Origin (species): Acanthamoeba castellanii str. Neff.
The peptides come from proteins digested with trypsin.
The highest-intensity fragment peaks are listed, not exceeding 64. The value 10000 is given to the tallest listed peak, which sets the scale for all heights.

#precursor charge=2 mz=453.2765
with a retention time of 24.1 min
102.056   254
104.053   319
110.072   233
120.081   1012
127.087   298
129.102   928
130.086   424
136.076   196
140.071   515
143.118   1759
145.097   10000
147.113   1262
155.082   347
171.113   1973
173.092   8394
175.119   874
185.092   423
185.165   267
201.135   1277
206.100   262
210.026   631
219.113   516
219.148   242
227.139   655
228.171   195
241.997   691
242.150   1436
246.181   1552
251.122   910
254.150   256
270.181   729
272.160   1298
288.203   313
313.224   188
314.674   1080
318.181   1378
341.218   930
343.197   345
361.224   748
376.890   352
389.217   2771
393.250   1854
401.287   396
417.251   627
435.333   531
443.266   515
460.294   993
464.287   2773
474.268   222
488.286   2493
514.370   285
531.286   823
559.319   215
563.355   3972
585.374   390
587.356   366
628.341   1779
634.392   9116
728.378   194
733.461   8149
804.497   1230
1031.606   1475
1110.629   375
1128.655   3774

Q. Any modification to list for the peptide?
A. Negative.

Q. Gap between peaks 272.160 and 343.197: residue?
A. The observed gap, 71.037, agrees with the residue mass of alanine (A), 71.037.

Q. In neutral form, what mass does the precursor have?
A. 904.538 Da = 2 × (m/z − 1.00728).

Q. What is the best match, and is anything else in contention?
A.
  TAVAVAFVK - 99%

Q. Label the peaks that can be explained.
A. 120.081 [imm F]; 129.102 [y1-H2O]; 130.086 [y1-NH3]; 143.118 [internal AV-CO]; 145.097 [a2]; 147.113 [y1]; 155.082 [b2-H2O]; 171.113 [internal AV]; 173.092 [b2]; 219.113 [internal AF]; 228.171 [y2-H2O]; 242.150 [internal AVA]; 246.181 [y2]; 254.150 [b3-H2O]; 270.181 [internal VAV]; 272.160 [b3]; 318.181 [internal VAF]; 341.218 [internal AVAV]; 343.197 [b4]; 389.217 [internal AVAF]; 393.250 [y3]; 417.251 [internal VAFV]; 464.287 [y4]; 563.355 [y5]; 634.392 [y6]; 733.461 [y7]; 804.497 [y8]

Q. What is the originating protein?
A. Ribosomal protein S9, putative (ACA1_268880, L8H2M8), residues 22 to 30.